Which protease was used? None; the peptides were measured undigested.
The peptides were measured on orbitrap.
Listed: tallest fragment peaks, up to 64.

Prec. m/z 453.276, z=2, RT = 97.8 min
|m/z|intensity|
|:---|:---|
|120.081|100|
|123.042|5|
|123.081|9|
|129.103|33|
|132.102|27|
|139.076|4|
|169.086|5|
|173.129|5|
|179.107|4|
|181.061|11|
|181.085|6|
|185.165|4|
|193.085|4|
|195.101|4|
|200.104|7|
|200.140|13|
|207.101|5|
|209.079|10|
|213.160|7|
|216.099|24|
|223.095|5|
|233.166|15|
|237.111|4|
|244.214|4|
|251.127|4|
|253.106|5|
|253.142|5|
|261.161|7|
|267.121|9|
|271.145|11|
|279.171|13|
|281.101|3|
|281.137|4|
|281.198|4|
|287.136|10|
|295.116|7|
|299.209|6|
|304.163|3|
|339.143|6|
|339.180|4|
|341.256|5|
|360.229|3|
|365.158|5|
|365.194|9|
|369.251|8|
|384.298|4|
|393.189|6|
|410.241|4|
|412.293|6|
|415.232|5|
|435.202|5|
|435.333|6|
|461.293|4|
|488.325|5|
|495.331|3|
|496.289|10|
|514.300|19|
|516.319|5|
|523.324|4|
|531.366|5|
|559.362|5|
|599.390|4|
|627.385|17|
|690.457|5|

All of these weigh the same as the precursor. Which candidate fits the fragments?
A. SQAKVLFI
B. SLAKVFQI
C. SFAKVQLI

Answer: A
The counts of b and y ions that match are 8 for A, 1 for B and 1 for C.

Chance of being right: 0.99
Labelled peaks: 120.081 [F immonium] | 132.102 [y1] | 185.165 [internal-VL-CO] | 200.104 [internal-QA] | 200.140 [internal-AK] | 213.160 [internal-VL] | 216.099 [b2] | 261.161 [y2-H2O] | 279.171 [y2] | 287.136 [b3] | 299.209 [internal-AKV] | 341.256 [internal-KVL] | 360.229 [internal-VLF] | 412.293 [internal-AKVL] | 415.232 [b4] | 488.325 [internal-KVLF] | 496.289 [b5-H2O] | 514.300 [b5] | 599.390 [a6] | 627.385 [b6] | 690.457 [y6]